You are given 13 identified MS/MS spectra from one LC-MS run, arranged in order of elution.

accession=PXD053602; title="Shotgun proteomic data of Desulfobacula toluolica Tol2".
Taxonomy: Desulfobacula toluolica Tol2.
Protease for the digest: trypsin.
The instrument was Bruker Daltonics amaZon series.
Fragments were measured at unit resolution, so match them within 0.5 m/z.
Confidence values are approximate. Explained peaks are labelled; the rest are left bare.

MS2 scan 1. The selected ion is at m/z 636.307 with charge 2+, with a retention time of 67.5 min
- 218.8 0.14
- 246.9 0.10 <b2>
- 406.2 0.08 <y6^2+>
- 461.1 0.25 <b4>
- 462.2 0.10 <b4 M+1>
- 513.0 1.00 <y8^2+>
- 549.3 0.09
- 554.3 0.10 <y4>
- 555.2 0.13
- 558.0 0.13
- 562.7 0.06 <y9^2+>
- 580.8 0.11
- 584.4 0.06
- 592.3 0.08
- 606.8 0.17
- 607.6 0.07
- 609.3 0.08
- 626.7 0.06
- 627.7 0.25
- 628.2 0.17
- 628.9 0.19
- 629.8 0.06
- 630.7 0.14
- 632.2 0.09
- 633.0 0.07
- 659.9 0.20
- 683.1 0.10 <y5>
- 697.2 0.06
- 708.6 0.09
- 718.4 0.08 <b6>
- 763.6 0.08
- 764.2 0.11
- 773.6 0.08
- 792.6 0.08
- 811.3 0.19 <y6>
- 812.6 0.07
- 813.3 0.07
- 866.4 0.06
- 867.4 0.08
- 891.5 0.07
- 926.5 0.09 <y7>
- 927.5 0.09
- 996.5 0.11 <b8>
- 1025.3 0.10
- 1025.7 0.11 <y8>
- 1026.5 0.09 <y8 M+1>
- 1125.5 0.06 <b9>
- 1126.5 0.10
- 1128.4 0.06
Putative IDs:
* FVVDKEFMEK (confidence 99%)

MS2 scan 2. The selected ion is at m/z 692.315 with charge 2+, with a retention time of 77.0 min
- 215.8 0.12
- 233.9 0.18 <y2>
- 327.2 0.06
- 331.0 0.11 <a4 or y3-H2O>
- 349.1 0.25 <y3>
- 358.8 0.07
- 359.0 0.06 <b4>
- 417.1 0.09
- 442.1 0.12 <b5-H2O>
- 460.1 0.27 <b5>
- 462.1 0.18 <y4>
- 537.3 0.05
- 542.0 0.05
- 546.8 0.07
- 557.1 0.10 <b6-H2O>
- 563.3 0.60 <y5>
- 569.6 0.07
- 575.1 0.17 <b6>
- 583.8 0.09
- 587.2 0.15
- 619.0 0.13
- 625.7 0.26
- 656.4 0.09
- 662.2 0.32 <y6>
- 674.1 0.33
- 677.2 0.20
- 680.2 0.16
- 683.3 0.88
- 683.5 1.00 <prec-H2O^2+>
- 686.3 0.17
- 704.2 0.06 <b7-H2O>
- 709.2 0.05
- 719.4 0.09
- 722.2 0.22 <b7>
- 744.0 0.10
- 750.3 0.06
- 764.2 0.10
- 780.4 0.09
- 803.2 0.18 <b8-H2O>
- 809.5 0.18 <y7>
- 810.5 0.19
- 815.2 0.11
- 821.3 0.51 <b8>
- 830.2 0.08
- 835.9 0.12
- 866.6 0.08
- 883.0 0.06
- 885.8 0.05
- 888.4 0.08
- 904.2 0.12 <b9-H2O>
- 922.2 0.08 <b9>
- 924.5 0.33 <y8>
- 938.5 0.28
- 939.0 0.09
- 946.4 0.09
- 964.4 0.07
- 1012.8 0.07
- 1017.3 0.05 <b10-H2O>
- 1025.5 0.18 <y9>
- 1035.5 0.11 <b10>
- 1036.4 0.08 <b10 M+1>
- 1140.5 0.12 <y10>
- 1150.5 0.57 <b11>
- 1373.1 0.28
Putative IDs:
* AGDDTDFVTLDSK (confidence 99%)

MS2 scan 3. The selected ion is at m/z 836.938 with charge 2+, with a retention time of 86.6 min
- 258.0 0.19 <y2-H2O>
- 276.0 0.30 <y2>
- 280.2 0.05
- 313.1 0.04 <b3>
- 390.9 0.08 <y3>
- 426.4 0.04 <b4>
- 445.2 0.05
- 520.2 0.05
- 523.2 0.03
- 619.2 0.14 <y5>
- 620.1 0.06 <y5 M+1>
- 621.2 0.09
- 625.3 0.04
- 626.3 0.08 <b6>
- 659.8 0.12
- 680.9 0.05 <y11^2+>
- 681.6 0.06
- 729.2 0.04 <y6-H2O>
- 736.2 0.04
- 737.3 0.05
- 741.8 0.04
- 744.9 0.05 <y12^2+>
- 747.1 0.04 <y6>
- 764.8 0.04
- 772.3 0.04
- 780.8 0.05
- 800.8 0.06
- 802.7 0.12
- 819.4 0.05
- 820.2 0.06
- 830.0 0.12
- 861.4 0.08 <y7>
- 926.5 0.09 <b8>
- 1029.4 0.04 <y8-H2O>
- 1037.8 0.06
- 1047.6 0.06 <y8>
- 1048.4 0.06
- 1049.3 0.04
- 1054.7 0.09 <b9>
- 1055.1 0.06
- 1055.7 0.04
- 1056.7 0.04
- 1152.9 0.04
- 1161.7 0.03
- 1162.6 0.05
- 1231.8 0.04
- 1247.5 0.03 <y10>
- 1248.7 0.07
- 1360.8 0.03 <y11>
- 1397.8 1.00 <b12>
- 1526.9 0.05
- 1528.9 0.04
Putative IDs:
* LAQISLWNKPMDEK (confidence 99%)

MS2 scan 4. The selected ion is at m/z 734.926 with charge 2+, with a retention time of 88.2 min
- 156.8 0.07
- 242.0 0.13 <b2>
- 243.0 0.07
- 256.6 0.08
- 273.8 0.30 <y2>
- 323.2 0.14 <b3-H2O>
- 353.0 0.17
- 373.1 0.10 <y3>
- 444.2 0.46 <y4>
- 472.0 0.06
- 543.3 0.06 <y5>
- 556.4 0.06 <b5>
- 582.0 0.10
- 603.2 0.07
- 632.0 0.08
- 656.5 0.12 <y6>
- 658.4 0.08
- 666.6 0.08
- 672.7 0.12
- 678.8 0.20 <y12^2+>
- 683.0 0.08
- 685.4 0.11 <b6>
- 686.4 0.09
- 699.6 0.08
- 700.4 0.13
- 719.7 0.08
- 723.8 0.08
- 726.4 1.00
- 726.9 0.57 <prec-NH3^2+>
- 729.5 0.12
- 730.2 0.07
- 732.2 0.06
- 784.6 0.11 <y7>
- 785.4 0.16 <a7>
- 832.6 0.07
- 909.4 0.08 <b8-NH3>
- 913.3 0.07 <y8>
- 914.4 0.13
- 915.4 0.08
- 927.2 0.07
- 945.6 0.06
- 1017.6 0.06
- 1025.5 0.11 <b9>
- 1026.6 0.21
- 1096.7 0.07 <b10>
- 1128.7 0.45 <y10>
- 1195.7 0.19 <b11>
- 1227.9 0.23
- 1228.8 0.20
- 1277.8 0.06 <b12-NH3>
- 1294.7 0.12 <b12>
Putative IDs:
* IKVNTEQLVAVVR (confidence 99%)

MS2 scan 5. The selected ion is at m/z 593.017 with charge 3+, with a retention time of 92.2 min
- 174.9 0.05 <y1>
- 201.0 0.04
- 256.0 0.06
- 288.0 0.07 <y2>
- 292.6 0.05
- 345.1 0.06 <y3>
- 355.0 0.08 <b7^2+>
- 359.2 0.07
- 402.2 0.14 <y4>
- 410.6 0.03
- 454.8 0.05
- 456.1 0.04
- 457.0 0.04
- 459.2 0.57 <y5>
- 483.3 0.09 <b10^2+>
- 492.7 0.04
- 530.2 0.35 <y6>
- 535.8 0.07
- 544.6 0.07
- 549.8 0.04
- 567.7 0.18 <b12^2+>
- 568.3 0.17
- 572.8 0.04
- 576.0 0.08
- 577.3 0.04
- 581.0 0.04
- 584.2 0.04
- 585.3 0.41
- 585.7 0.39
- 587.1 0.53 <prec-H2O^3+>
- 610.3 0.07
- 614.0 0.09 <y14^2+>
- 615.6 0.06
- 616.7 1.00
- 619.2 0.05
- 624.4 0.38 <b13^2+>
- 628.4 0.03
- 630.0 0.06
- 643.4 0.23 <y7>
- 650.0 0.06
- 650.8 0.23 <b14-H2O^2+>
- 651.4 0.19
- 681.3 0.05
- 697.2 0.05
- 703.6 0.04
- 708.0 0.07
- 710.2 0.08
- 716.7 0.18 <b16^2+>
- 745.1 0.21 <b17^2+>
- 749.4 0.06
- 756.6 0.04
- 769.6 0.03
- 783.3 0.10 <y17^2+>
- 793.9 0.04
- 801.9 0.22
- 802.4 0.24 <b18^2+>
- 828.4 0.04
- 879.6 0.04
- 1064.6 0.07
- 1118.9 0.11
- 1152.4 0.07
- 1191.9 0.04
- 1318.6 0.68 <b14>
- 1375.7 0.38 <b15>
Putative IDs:
* VLLKPASPGTGLIAGGGIR (confidence 99%)

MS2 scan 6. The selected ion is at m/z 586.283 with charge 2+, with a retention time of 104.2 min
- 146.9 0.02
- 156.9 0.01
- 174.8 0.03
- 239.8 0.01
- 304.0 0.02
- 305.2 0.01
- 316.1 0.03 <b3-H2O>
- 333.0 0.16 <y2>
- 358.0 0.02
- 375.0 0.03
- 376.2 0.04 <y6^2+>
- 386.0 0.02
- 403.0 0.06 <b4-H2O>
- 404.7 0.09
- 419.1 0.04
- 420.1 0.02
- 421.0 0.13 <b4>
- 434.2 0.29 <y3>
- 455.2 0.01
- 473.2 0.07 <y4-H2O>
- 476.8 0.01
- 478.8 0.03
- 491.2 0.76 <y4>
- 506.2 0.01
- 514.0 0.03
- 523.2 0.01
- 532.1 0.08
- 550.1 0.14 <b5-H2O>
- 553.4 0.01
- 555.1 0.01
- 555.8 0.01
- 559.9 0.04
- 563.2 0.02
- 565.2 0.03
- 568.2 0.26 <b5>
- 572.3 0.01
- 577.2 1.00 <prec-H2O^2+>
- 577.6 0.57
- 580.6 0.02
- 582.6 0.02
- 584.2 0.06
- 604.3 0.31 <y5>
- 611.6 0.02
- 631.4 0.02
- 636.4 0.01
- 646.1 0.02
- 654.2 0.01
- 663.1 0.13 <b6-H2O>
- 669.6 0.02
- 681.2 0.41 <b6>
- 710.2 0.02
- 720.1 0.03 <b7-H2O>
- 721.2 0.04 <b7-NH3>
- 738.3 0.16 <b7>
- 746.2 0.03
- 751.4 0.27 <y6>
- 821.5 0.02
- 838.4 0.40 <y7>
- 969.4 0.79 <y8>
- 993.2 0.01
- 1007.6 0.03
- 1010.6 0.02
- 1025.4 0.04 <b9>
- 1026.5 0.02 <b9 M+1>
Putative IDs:
* SDMSFIGTWK (confidence 99%)

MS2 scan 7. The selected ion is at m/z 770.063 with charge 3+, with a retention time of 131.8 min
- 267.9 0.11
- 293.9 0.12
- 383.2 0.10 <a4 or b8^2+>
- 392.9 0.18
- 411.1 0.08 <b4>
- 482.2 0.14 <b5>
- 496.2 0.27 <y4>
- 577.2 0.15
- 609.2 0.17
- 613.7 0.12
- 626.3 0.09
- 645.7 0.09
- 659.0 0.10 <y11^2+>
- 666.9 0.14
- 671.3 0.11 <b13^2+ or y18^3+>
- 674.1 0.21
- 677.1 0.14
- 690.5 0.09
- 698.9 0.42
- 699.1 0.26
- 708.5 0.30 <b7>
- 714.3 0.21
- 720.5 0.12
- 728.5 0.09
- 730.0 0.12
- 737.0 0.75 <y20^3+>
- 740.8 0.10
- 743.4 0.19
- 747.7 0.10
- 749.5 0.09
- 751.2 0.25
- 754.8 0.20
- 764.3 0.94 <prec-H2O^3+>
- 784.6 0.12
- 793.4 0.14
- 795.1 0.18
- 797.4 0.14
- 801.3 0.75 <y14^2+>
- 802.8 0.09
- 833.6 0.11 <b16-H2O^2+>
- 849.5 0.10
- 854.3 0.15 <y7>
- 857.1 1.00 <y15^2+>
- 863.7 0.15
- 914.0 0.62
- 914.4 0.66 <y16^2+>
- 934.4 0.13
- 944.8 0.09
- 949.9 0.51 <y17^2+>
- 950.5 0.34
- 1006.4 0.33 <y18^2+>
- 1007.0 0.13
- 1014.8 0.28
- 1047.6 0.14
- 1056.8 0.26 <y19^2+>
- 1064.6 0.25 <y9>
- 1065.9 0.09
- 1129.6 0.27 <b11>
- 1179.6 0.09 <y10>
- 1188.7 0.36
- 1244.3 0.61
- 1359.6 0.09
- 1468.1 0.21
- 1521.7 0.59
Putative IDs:
* VPTLAIIGNIHDPITQEAYSR (confidence 99%)

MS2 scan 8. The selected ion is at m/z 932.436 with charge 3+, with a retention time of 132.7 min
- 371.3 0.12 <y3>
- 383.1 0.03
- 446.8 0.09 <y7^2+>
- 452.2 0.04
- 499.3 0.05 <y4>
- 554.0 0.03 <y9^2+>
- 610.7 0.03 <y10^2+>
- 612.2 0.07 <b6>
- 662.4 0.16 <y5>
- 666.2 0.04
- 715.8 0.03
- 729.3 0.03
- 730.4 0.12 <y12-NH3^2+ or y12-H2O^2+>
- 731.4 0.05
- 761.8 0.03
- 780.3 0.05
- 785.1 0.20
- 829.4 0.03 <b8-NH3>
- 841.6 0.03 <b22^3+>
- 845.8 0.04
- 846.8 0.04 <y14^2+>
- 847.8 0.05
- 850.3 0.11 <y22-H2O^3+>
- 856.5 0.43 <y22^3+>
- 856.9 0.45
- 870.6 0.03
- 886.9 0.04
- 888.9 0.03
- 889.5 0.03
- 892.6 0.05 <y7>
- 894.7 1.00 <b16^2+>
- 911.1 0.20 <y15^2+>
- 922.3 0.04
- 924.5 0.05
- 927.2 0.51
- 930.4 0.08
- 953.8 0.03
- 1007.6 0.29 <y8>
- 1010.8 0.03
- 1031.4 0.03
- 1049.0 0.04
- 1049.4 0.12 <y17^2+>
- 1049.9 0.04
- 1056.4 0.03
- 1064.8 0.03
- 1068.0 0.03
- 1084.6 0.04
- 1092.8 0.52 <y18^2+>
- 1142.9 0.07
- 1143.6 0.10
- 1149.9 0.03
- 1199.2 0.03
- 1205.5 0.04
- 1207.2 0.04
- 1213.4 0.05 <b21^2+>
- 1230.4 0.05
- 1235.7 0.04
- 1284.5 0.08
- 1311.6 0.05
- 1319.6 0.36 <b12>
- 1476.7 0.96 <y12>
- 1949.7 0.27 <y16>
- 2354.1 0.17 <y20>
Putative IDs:
* DNPDAVSFKETDQELVDMVYKPVR (confidence 99%)

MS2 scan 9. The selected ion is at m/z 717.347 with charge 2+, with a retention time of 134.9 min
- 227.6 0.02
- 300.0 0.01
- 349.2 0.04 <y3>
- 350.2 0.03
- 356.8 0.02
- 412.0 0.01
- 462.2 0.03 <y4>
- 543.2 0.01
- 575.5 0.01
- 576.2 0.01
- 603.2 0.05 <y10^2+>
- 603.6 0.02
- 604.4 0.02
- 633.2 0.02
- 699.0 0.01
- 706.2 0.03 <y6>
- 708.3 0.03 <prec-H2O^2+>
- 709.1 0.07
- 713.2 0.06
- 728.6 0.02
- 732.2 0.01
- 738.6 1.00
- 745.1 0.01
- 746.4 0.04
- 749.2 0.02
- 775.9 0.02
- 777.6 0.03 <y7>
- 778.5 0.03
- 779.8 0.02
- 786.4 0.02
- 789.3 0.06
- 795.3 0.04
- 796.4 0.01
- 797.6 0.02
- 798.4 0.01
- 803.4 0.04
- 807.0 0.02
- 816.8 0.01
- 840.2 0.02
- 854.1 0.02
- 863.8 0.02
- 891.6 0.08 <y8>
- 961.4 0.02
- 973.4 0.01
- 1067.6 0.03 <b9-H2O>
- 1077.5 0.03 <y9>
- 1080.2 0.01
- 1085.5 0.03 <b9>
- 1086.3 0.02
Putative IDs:
* IDQWNAMLIAMK (confidence 99%)

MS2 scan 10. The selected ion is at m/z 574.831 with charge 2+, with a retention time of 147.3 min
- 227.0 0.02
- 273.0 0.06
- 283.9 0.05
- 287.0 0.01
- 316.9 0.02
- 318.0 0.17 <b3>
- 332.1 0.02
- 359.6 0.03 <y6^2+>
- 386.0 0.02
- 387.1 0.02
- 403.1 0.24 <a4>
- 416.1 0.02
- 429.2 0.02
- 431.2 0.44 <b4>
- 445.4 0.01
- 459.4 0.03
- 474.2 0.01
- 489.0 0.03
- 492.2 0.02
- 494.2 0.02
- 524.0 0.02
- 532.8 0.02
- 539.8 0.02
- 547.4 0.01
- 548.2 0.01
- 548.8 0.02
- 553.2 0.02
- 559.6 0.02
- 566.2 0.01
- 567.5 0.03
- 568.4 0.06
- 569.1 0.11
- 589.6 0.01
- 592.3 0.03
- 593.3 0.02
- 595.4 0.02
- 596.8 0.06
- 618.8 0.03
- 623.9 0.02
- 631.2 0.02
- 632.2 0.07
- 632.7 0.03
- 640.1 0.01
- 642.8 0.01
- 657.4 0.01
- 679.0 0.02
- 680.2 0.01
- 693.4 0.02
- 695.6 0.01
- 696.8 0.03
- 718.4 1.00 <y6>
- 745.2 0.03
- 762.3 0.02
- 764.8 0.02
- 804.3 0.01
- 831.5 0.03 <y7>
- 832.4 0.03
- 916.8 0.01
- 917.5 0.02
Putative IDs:
* FGLIPEFLGR (confidence 95%)

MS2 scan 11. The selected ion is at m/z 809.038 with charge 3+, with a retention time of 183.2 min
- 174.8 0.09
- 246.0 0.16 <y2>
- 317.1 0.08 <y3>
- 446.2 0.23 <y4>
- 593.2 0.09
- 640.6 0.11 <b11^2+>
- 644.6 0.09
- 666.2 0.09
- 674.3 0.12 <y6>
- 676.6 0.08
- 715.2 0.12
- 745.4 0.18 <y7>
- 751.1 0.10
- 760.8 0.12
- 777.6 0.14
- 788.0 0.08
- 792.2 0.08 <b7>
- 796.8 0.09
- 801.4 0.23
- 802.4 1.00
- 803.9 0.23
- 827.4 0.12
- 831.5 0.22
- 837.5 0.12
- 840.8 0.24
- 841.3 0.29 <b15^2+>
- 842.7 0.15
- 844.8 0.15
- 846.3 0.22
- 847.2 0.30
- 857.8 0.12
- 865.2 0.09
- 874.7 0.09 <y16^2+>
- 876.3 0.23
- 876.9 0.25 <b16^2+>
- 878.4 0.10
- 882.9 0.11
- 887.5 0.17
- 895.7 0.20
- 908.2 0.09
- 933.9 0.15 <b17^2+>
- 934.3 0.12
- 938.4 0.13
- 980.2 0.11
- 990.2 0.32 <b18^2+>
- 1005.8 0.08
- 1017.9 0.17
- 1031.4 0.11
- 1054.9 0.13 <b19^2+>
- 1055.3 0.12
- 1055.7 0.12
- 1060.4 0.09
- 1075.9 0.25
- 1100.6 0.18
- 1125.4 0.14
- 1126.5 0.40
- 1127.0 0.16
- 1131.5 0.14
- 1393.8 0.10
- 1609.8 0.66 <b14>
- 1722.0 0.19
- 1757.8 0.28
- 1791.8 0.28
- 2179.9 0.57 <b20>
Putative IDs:
* IGTFQMNQDMIAQMAADIEAAR (confidence 90%)

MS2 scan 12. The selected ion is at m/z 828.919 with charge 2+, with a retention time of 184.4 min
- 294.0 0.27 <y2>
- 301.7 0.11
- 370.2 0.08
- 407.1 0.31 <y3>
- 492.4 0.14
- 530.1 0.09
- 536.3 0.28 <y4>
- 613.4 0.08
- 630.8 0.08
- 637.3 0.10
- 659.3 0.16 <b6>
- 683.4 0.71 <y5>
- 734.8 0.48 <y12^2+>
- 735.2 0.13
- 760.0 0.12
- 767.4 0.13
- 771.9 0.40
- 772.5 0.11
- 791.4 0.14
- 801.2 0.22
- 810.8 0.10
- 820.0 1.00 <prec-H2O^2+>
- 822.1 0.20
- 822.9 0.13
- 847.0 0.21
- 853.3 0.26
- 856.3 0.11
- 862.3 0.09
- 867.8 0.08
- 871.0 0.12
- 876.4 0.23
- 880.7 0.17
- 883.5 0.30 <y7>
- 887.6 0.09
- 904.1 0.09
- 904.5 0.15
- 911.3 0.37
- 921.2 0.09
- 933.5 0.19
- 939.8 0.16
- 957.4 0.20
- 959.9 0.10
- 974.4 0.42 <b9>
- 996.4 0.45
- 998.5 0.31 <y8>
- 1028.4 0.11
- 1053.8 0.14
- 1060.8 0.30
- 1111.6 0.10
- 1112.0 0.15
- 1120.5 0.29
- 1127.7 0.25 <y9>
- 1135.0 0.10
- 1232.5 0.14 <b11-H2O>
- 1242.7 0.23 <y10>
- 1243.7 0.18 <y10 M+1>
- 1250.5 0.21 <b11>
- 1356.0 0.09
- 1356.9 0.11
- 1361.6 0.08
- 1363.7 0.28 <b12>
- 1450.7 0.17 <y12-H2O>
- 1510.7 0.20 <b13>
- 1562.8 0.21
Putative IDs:
* GMLLDEDTVFELFK (confidence 99%)

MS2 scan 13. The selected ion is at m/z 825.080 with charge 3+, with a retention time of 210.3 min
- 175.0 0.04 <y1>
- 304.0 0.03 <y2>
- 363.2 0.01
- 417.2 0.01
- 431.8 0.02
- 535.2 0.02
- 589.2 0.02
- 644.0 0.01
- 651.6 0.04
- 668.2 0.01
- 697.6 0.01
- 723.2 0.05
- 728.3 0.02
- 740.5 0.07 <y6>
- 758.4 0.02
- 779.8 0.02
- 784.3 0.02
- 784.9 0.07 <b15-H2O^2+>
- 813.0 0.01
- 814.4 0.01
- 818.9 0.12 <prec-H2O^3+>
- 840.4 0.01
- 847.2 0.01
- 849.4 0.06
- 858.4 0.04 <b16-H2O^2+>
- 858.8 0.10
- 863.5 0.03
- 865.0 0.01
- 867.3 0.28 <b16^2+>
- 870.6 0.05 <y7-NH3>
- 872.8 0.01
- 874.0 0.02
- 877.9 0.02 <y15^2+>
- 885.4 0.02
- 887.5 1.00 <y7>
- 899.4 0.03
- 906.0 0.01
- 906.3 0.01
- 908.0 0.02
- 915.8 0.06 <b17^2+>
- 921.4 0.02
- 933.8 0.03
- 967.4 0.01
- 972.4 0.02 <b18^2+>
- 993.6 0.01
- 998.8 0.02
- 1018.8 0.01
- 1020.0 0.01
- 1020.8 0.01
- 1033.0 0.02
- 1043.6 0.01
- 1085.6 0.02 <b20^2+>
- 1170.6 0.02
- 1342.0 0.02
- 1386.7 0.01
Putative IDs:
* YGGIVVMSDFTSESLFPLLLER (confidence 90%)